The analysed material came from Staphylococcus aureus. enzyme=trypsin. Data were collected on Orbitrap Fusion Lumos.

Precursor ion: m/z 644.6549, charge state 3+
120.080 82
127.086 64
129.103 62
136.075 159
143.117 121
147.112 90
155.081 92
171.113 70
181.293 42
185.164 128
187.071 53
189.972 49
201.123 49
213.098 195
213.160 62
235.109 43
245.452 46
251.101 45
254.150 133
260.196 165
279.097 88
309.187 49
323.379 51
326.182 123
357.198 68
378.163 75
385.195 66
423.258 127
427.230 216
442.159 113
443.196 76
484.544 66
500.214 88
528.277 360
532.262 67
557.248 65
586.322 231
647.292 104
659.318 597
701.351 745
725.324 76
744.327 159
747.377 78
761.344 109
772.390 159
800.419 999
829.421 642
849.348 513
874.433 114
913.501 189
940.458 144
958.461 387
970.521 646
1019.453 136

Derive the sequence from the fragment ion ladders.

The precursor is at m/z 644.6549, its charge is 3+, and its neutral mass is 1930.943 Da.

From the C-terminus, the y series, with water plus one proton (19.018) as its origin:
y1 147.112: +128.094 = K
y2 260.196: +113.084 = L/I
y3 423.258: +163.062 = Y
y4 586.322: +163.064 = Y
y5 701.351: +115.029 = D
y6 800.419: +99.068 = V
y7 913.501: +113.082 = L/I
y8 970.521: +57.020 = G
From the last y ion to the intact peptide (MH+): 961.43 = an unresolved gap

b series | from N-terminus | start H+ (1.007):
b2 155.081: +154.074 = possibly G + P (order not shown)
b3 254.150: +99.069 = V
b4 385.195: +131.045 = M
b5 500.214: +115.019 = D
b6 647.292: +147.078 = F
b8 849.348: +202.056 = possibly D + S (order not shown)
b10 1019.453: +170.105 = possibly A + V, or G + L/I (order not shown)

Given the precursor mass, the b ion at 849.348 and the y ion at 970.521 break bonds that are 113.09 apart: L/I

Reading, N- to C-terminus: {154.074}VMDF{202.056}LGLVDYYLK (unresolved stretches are given as masses). L = Leu or Ile.

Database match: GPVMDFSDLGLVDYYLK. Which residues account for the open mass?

154.074: GP, 154.074 by calculation
202.056: SD, 202.059 by calculation
Total: 1930.939 Da calculated, 1930.943 Da from the precursor.

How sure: almost certain, 99%
Identified fragments: y6 at 800.419 | y5 at 701.351 | y8 at 970.521 | b8 at 849.348 | y4 at 586.322 | y7 at 913.501 | y2 at 260.196 | immonium Y at 136.075 | b10 at 1019.453 | b3 at 254.150 | int(LV-28) at 185.164 | y3 at 423.258 | int(LG-28) at 143.117 | int(DYY) at 442.159 | b6 at 647.292 | b2 at 155.081 | y1 at 147.112 | b5 at 500.214 | int(DY) at 279.097 | immonium F at 120.080 | int(PVMD) at 443.196 | int(VDY) at 378.163 | int(LG) at 171.113 | b4 at 385.195 | a2 at 127.086 | y1-18 at 129.103 | int(LV) at 213.160 | int(DY-28) at 251.101 | int(FS) at 235.109